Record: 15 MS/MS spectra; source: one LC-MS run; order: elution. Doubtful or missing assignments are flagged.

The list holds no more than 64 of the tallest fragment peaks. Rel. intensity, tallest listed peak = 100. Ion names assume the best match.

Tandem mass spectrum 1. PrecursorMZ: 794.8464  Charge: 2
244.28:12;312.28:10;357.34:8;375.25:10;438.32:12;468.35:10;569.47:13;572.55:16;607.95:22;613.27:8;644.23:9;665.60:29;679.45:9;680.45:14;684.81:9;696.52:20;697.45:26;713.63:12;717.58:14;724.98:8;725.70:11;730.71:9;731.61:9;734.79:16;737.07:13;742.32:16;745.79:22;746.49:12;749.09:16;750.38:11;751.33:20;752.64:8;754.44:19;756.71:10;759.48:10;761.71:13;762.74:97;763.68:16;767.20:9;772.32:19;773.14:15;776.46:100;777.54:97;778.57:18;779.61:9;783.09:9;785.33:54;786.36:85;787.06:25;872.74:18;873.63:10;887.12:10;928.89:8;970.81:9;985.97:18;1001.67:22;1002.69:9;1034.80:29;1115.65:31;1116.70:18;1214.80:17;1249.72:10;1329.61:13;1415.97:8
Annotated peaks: {"y2 +HR": 312.28, "y4 +GV": 468.35, "y5 +T": 569.47, "y7 +C(cam)E(me)": 872.74, "y8 +E": 1001.67, "y9 +N": 1115.65, "y10 +V": 1214.80, "y10 2+": 607.95, "y11 +D": 1329.61, "y11 2+": 665.60, "b3 +C(cam)VD": 375.25, "b6 +VNE": 717.58, "b3-H2O": 357.34, "y7 iso1": 873.63, "y8 iso1": 1002.69, "y9 iso1": 1116.70}
Call: C(cam)VDVNEC(cam)E(me)TGVHR
Match confidence: 0.60
Lower-ranked matches: C(cam)VDVNE(me)C(cam)ETGVHR - 0.30
Precursor neutral mass: 1587.678 Da

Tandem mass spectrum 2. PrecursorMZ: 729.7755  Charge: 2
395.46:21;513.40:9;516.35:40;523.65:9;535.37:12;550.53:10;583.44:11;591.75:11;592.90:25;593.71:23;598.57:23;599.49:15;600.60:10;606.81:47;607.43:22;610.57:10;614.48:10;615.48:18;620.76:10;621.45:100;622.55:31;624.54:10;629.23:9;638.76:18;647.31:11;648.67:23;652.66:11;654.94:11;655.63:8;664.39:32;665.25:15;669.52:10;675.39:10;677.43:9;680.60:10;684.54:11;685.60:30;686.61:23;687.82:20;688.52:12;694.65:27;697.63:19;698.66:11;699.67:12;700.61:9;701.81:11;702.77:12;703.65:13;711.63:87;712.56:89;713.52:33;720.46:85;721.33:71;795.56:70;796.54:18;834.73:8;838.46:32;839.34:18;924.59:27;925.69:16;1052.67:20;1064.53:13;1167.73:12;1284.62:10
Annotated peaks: {"y3 +GYR": 395.46, "y5 +PE": 621.45, "y6 +C(pam)": 795.56, "y7 +E": 924.59, "y8 +Q": 1052.67, "y9 2+ +C(cam)": 606.81, "b4": 535.37, "b5 +E": 664.39, "b6 +C(pam)": 838.46, "b8 +PE": 1064.53, "b10 +GY": 1284.62, "p-H2O 2+": 720.46, "y5 iso1": 622.55, "b5 iso1": 665.25, "y6 iso1": 796.54, "b6 iso1": 839.34, "y7 iso1": 925.69}
Call: MDC(cam)QEC(pam)PEGYR
Match confidence: 0.90
Lower-ranked matches: -
Molecular formula: C57H87N17O22S3 | Calculated mass: 1457.5374 Da | Precursor neutral mass: 1457.536 Da

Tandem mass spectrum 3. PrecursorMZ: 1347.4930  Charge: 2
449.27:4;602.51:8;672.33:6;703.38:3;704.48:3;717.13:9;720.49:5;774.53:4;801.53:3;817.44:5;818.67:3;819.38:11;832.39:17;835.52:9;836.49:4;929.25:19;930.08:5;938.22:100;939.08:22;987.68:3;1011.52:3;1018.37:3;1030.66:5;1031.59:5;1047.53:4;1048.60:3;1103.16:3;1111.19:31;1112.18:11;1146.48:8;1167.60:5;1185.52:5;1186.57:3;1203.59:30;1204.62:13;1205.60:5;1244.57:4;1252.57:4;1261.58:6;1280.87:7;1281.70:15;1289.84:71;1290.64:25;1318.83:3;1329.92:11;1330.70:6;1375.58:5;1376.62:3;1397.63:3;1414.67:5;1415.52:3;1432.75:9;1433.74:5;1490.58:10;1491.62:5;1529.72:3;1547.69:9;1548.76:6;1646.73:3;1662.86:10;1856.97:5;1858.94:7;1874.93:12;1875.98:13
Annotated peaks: {"y3 +NC(cam)R": 449.27, "y5 +RD": 720.49, "y6 +D": 835.52, "y8 +PD": 1047.53, "y10 +GV": 1203.59, "y11 +D": 1318.83, "y12 +N": 1432.75, "y12 2+": 717.13, "y13 2+ +D": 774.53, "y14 +D": 1662.86, "y16 +PD": 1874.93, "y16 2+": 938.22, "y19 2+ +AC(cam)D": 1111.19, "y23 2+": 1289.84, "b8": 819.38, "b10 +PD": 1031.59, "b12 +DD": 1261.58, "b13 +N": 1375.58, "b14 +D": 1490.58, "b16 +GV": 1646.73, "b18 +PD": 1858.94, "y5-NH3": 703.38, "y6-H2O": 817.44, "y8-NH3": 1030.66, "y10-H2O": 1185.52, "y12-H2O": 1414.67, "y16-H2O": 1856.97, "y16-H2O 2+": 929.25, "b8-H2O": 801.53, "b12-NH3": 1244.57, "y13 or b15": 1547.69, "y6 iso1": 836.49, "y10 iso1": 1204.62, "b13 iso1": 1376.62, "y12-H2O iso1": 1415.52, "y12 iso1": 1433.74, "b14 iso1": 1491.62, "y16 iso1": 1875.98}
Call: DGQGDAC(cam)DPDDDNDGVPDDRDNC(cam)R with an M+1 precursor
Match confidence: 0.95
Lower-ranked matches: -
Molecular formula: C99H149N35O50S2 | Calculated mass: 2691.9634 Da | Precursor neutral mass: 2692.971 Da (M+1 peak)

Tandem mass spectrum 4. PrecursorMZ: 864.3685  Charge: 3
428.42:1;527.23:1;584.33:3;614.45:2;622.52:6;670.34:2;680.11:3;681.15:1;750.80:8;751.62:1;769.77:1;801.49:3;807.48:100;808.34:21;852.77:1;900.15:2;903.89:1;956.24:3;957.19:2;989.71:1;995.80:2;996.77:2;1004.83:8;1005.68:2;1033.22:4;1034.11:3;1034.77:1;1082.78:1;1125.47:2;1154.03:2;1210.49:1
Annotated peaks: {"y6": 614.45, "y12 2+": 622.52, "y13 2+ +D": 680.11, "y19 2+": 956.24, "y20 2+ +P": 1004.83, "y20 3+": 670.34, "y21 2+ +G": 1033.22, "y23 3+ +PS": 750.80, "y25 3+ +P(ox)G": 807.48, "b7": 584.33}
Call: GDP(ox)GPSGPP(ox)GPP(ox)GDDGERGDDGEVGPR
Match confidence: 0.35
Lower-ranked matches: other - 0.65
Precursor neutral mass: 2590.084 Da

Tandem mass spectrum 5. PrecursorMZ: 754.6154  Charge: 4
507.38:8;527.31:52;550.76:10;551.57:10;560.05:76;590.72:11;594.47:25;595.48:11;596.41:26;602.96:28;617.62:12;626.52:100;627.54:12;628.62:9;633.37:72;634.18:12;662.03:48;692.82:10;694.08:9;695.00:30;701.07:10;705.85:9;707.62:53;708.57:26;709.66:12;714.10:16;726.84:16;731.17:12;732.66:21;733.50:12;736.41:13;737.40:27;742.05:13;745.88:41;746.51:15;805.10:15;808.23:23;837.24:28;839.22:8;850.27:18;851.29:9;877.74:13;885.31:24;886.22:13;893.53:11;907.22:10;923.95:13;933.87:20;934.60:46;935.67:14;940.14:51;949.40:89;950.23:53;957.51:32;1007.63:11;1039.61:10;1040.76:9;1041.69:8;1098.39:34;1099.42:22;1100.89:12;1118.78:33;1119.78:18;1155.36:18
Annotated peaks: {"y4": 507.38, "y5 +S": 594.47, "y6 +L": 707.62, "y8 +GI": 877.74, "y9 +G": 934.60, "y11 +PS": 1118.78, "y11 2+": 560.05, "b14 2+": 805.10, "b15 2+ +C(cam)": 885.31, "b16 2+ +Q": 949.40, "b16 3+": 633.37, "b20 2+": 1098.39, "y5 iso1": 595.48, "y6 iso1": 708.57, "y9 iso1": 935.67, "y11 iso1": 1119.78}
Call: VVVC(cam)QEHSC(cam)KPGQVC(cam)QPSGGILSC(cam)VTK with an M+1 precursor
Match confidence: 0.75
Lower-ranked matches: VVVC(cam)QEHSC(cam)KPGQ(deam)VC(cam)QPSGGILSC(cam)VTK - 0.05; other - 0.20
Precursor neutral mass: 3014.432 Da (M+1 peak)

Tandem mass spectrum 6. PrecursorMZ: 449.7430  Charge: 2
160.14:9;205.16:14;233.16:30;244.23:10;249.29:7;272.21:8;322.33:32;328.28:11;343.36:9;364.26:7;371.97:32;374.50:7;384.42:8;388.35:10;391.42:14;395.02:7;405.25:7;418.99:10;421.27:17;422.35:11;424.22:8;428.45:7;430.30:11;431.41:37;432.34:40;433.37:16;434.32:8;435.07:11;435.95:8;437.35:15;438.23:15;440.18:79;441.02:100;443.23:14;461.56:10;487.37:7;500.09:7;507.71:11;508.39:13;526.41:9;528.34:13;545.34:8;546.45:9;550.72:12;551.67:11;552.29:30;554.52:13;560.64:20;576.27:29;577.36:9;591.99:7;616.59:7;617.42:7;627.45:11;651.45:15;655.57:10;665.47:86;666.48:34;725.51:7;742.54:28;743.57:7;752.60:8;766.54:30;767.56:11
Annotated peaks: {"y3 +FPK": 391.42, "y4 +H": 528.34, "y5 +V": 627.45, "y6 +D": 742.54, "y6 2+": 371.97, "b3 +GVD": 272.21, "b5 +VH": 508.39, "b6 +F": 655.57, "b7 +P": 752.60, "y6-NH3": 725.51, "y2 or a3": 244.23, "p-H2O 2+": 441.02, "y6 iso1": 743.57}
Call: GVDVHFPK
Match confidence: 0.99
Lower-ranked matches: -
Molecular formula: C42H63N11O11 | Calculated mass: 897.4709 Da | Precursor neutral mass: 897.471 Da

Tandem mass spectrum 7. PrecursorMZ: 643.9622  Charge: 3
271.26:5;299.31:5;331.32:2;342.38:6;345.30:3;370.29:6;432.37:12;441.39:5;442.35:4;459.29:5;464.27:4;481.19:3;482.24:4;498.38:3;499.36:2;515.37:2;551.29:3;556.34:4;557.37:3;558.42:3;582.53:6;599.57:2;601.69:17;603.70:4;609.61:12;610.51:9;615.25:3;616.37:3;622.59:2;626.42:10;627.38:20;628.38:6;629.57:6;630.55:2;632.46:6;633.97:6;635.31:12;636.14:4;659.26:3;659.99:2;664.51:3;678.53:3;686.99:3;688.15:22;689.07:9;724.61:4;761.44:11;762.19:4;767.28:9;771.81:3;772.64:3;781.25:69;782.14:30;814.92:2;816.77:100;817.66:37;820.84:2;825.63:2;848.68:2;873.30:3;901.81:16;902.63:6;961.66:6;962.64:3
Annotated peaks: {"y4": 551.29, "y9 2+": 609.61, "y11 2+ +GV": 688.15, "y12 2+ +W": 781.25, "y13 2+ +A": 816.77, "y15 2+ +GL": 901.81, "b4": 299.31, "b5 +A": 370.29, "b6 +W": 556.34, "b14-H2O 2+": 761.44, "y15 3+ or y9-NH3 2+": 601.69}
Call: GAGLAWGVHDC(pam)QLC(cam)SER
Match confidence: 0.70
Lower-ranked matches: other - 0.30
Precursor neutral mass: 1928.865 Da

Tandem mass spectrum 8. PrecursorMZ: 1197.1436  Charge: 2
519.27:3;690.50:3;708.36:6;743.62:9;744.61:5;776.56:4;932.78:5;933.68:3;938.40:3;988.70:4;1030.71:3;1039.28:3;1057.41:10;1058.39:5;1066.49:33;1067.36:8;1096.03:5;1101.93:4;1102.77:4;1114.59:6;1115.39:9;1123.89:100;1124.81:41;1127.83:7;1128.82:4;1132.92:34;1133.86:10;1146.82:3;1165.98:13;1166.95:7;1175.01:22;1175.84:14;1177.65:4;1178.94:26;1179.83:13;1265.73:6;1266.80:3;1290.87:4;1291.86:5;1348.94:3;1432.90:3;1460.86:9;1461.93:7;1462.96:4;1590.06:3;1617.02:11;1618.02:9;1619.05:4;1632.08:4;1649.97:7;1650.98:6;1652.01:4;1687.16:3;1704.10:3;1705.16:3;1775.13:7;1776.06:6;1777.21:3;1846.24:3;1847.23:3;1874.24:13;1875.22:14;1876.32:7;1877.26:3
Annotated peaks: {"y7": 776.56, "y9 +GV": 932.78, "y11 +GI": 1102.77, "y12 +Y": 1265.73, "y16": 1649.97, "y19 2+ +GLR": 988.70, "y20 2+ +T": 1039.28, "b7": 743.62, "b11": 1127.83, "b12 +Y": 1290.87, "b14 +GI": 1460.86, "b16 +GV": 1617.02, "b17 +S": 1704.10, "b18 +A": 1775.13, "b19 +V": 1874.24, "b21 2+ +KE": 1066.49, "b22 2+ +D": 1123.89, "y16-H2O": 1632.08, "b17-NH3": 1687.16, "b21-H2O 2+": 1057.41, "a14": 1432.90, "a19": 1846.24, "b7 iso1": 744.61, "y9 iso1": 933.68, "b11 iso1": 1128.82, "y12 iso1": 1266.80, "b14 iso1": 1461.93, "b16 iso1": 1618.02, "y16 iso1": 1650.98, "b17 iso1": 1705.16, "b18 iso1": 1776.06, "b19 iso1": 1875.22}
Call: TTLTGLRPGTEYGIGVSAVKEDK with an M+1 precursor
Match confidence: 0.99
Lower-ranked matches: -
Molecular formula: C104H174N28O36 | Calculated mass: 2391.2646 Da | Precursor neutral mass: 2392.273 Da (M+1 peak)

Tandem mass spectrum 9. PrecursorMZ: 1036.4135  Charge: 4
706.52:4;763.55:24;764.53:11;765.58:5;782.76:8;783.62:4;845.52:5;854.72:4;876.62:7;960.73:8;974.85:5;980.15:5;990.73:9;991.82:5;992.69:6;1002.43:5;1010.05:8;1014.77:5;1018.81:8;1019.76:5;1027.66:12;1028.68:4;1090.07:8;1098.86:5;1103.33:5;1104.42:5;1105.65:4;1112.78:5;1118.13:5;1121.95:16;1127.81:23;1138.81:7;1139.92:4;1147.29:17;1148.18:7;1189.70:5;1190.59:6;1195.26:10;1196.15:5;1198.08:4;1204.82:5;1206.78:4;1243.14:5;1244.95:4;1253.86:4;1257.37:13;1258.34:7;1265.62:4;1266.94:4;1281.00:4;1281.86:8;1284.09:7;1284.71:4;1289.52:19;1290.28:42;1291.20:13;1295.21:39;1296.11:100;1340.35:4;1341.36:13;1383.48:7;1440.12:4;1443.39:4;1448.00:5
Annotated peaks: {"y6": 706.52, "y7 +G": 763.55, "y8 +L": 876.62, "y9 +N": 990.73, "y20 2+": 1147.29, "y21 2+ +D": 1204.82, "y24 2+ +TGL": 1340.35, "y31 3+": 1195.26, "y34 3+ +DGQ": 1295.21, "b22 2+": 1290.28, "y14 2+ or b13 2+": 782.76, "y7 iso1": 764.53, "y9 iso1": 991.82}
Call: C(cam)VDGQC(cam)IC(cam)HEGFTGLDC(cam)GQHSC(cam)PSDC(cam)NNLGQC(cam)VSGR with an M+1 precursor
Match confidence: 0.50
Lower-ranked matches: C(cam)VDGQC(cam)IC(cam)HEGFTGLDC(cam)GQHSC(cam)PSDC(cam)N(deam)NLGQC(cam)VSGR - 0.20; C(cam)VDGQC(cam)IC(cam)HEGFTGLDC(cam)GQHSC(cam)PSDC(cam)NN(deam)LGQC(cam)VSGR - 0.15; other - 0.15
Precursor neutral mass: 4141.625 Da (M+1 peak)

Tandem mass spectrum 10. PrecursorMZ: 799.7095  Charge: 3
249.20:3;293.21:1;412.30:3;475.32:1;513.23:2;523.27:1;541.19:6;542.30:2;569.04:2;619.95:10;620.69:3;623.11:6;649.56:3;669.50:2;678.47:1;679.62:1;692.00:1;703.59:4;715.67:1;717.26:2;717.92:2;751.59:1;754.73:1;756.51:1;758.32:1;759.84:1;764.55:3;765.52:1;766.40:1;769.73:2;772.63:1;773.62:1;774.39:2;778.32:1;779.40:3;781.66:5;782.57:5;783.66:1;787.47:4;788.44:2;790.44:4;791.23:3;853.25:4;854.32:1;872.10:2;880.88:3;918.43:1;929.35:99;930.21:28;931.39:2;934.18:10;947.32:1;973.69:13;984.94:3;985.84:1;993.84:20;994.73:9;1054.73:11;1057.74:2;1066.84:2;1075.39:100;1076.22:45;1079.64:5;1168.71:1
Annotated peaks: {"y16 2+": 929.35, "y16 3+": 619.95, "y17 2+ +E": 993.84, "y18 2+ +Y": 1075.39, "y18 3+": 717.26, "b2 +TF": 249.20, "b3 +Y": 412.30, "b4 +E": 541.19, "b4 iso1": 542.30}
Call: TFYEPGEE(me)ITYSC(cam)KPGYVSR
Match confidence: 0.30
Lower-ranked matches: TFYEPGE(me)EITYSC(cam)KPGYVSR - 0.05; other - 0.65
Precursor neutral mass: 2396.107 Da

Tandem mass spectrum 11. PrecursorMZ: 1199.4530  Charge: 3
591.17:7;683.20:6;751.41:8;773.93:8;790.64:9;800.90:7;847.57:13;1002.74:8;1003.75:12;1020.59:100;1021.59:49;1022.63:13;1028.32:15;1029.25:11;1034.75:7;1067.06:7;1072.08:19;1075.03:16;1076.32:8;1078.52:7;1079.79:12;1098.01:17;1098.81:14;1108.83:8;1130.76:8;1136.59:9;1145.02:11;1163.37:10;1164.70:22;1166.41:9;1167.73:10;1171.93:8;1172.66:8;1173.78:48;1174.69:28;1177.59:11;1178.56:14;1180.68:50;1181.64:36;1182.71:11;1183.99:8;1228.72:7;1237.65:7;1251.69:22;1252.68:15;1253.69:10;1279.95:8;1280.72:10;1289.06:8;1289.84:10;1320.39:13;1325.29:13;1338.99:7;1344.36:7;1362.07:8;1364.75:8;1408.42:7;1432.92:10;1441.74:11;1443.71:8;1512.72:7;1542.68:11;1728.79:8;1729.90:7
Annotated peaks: no ion series assigned
Call: unidentified
Precursor neutral mass: 3595.337 Da

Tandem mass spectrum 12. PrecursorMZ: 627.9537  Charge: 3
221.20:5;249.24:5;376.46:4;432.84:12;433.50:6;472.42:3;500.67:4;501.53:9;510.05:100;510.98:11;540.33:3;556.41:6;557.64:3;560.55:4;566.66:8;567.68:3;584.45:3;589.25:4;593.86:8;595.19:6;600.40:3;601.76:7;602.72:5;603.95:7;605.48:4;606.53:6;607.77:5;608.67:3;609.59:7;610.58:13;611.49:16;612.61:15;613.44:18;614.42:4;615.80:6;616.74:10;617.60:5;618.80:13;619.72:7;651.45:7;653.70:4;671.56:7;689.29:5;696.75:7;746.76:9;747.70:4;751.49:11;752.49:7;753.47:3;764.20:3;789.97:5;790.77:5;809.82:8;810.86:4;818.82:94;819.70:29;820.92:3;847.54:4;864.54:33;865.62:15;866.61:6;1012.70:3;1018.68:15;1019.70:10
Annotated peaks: {"y9": 1018.68, "y9 2+": 510.05, "y10 2+ +I": 566.66, "b6": 751.49, "b7 +I": 864.54, "b7 2+": 432.84, "b6 iso1": 752.49, "b7 iso1": 865.62, "y9 iso1": 1019.70}
Call: SC(pam)DNPYIPNGDYSPLR
Match confidence: 0.35
Lower-ranked matches: other - 0.65
Precursor neutral mass: 1880.839 Da

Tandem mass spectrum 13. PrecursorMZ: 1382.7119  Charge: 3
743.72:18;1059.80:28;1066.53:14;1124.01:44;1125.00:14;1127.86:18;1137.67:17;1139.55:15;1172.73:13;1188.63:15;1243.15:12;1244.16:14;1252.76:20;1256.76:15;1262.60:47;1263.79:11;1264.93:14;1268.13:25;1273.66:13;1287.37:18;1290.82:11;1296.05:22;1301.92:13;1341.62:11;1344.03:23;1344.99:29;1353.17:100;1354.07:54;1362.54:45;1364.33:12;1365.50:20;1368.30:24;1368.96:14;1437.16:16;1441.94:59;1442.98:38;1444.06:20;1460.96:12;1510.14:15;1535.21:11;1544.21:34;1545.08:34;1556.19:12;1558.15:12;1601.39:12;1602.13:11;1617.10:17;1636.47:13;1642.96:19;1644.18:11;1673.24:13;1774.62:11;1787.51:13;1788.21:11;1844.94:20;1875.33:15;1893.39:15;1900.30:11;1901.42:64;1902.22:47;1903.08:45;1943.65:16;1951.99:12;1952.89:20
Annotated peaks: no ion series assigned
Call: unidentified
Precursor neutral mass: 4145.114 Da

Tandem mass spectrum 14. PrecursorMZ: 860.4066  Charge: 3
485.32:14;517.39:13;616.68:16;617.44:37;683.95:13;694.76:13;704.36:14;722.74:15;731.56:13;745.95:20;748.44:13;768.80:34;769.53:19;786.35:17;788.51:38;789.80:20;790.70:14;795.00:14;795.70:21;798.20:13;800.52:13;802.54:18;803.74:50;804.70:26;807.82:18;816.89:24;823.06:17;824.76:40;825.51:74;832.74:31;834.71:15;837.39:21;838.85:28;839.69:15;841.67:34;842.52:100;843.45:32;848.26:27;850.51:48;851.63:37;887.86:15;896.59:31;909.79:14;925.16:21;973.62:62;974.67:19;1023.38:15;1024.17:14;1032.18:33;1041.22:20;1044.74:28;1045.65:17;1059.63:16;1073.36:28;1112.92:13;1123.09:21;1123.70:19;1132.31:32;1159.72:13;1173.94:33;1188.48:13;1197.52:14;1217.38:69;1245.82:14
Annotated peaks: no ion series assigned
Call: unidentified
Precursor neutral mass: 2578.198 Da

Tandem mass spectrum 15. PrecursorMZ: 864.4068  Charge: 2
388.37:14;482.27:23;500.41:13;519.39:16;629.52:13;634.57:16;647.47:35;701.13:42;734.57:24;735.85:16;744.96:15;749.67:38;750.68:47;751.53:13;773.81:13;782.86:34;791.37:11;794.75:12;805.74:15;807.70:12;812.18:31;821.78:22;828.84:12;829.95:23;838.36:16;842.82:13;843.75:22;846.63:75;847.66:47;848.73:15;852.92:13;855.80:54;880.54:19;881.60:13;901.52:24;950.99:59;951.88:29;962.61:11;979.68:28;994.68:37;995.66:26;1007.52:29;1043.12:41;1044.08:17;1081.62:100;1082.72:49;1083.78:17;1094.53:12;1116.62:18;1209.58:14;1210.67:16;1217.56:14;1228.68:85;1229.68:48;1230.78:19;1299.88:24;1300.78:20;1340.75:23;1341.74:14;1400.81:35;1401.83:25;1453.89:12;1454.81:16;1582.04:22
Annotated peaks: {"y3 +LQK": 388.37, "y4 +M": 519.39, "y5 +D": 634.57, "y6 +D": 749.67, "y7 +M": 880.54, "y8 +N": 994.68, "y9 +S": 1081.62, "y10 +F": 1228.68, "y11 +A": 1299.88, "y12 +T": 1400.81, "y12 2+": 701.13, "y13 2+ +V": 750.68, "b5": 500.41, "b6 +F": 647.47, "b7 +S": 734.57, "b9 +NM": 979.68, "b10 +D": 1094.53, "b11 +D": 1209.58, "b12 +M": 1340.75, "b13 +L": 1453.89, "y10-H2O": 1210.67, "b6-H2O": 629.52, "b9-NH3": 962.61, "p-H2O 2+": 855.80, "y7 iso1": 881.60, "y8 iso1": 995.66, "y9 iso1": 1082.72, "y10 iso1": 1229.68, "y11 iso1": 1300.78, "b12 iso1": 1341.74, "y12 iso1": 1401.83}
Call: N(deam)LVTAFSNMDDMLQK
Match confidence: 0.90
Lower-ranked matches: -
Molecular formula: C73H118N18O26S2 | Calculated mass: 1726.7906 Da | Precursor neutral mass: 1726.799 Da

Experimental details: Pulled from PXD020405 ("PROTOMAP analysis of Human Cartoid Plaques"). The origin of the sample is Homo sapiens. Recorded for this sample: material: carotid atherosclerotic plaque tissue; clinical group: carotid atherosclerosis; method: SDS-PAGE in-gel tryptic digest, label-free LC-MS/MS; fraction: gel band 2. Protease for the digest: trypsin. Fragmented using CID. Fragment masses are of low resolution, good to about 0.5 m/z.